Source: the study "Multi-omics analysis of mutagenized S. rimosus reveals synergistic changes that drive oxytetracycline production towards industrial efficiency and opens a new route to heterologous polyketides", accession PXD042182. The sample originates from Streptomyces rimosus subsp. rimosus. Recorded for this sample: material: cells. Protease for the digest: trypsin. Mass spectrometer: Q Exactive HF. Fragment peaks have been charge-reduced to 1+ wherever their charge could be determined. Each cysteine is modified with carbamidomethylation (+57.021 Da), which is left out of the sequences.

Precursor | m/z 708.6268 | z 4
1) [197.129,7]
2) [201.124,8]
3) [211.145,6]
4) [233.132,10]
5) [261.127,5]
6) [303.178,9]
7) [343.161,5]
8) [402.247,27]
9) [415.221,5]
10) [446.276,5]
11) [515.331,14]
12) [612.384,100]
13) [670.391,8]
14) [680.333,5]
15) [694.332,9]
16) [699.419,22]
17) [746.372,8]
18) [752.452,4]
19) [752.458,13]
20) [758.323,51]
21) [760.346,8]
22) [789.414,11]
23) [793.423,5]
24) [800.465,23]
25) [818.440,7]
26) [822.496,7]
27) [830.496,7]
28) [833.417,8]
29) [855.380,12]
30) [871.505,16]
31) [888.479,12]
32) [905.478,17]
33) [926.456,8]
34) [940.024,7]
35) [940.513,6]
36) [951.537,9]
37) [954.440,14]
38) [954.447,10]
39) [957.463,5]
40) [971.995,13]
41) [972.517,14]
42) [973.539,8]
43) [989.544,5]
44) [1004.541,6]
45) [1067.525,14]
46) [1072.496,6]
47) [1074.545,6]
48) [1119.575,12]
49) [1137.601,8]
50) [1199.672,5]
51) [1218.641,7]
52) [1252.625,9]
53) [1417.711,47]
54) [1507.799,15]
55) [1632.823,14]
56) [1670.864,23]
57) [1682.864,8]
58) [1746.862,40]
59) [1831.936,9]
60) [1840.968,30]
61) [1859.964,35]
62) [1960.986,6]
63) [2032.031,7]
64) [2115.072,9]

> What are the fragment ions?
y6 612.384 | b7 758.323 | b16 1746.862 | b17 1859.964 | y4 402.247 | y8 800.465 | y7 699.419 | y9 871.505 | b15 1632.823 | y5 515.331 | b10 1067.525 | b18-H2O(2+) 971.995 | b8 855.380 | b9 954.447 | y3 303.178 | b7-CH4SO 694.332 | b20-H2O 2115.072 | int IS 201.124 | a9 926.456 | b16-CH4SO 1682.864 | b19 2032.031 | int PV 197.129 | b18 1960.986 | int PI 211.145 | y12 1199.672

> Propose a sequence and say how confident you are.
DGM(+15.99)RPGQPVLISDHLNLTATSPIVGAR
Reliability: 0.95